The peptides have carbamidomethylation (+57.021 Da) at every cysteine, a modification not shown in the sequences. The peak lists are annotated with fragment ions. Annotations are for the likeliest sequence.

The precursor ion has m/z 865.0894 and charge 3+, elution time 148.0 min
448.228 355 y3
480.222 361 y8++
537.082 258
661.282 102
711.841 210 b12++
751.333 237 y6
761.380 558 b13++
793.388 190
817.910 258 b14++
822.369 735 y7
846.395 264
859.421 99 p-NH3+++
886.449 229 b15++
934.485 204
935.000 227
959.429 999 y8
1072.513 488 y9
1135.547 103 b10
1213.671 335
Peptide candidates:
1. SKPGRDEHLDTWVLHATSDWSR - 90%
Theoretical neutral mass: 2592.2469 Da
Precursor mass error: -0.2 ppm
Share of listed intensity explained: 75%
Bond coverage: 7 of 21
Observed mass: 2592.246 Da

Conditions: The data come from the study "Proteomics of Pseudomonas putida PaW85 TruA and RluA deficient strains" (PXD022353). Sample origin: Pseudomonas putida KT2440. Sample conditions: strain: PaW85 (KT2440 isogenic); material: whole cells; genotype: wild type; medium: M9 glucose + casamino acids; time: mid-log phase. The peptides come from proteins digested with trypsin. Recorded on LTQ Orbitrap XL.